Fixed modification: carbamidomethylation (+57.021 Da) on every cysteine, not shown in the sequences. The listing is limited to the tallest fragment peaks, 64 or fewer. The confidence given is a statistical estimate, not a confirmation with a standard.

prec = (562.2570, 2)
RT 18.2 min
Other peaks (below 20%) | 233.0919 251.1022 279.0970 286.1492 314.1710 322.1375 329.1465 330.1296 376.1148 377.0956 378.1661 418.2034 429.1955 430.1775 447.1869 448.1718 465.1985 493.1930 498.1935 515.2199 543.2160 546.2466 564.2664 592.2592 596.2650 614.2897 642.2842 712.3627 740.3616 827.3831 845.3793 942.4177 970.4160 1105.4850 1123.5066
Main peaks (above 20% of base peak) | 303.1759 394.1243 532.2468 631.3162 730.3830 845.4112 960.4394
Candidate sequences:
- YDDVVNDQR | 0.99
Mods: none
Calculated mass: 1122.4942 Da
Share of listed intensity explained: 90%
Cleavages seen: 7 of 8
Organism: Caulobacter vibrioides
Precursor neutral mass: 1122.499 Da
What each peak is: {"y2": 303.1759, "y3": 418.2034, "y4": 532.2468, "y5": 631.3162, "y6": 730.3830, "y7": 845.4112, "y8": 960.4394, "b2": 279.0970, "b3": 394.1243, "b4": 493.1930, "b5": 592.2592, "y2-NH3": 286.1492, "y4-NH3": 515.2199, "y5-NH3": 614.2897, "y8-H2O": 942.4177, "b3-H2O": 376.1148, "a2": 251.1022, "a4": 465.1985, "a5": 564.2664, "precursor": 1123.5066, "int. DVV": 314.1710, "int. VND": 329.1465, "int. DDV": 330.1296, "int. DDVV": 429.1955}

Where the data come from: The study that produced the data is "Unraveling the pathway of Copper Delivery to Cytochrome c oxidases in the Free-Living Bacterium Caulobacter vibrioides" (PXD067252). Source species: Caulobacter vibrioides NA1000. Recorded for this sample: strain: NA1000; material: whole cells. The peptides result from digestion with trypsin. The spectra were recorded on timsTOF Pro.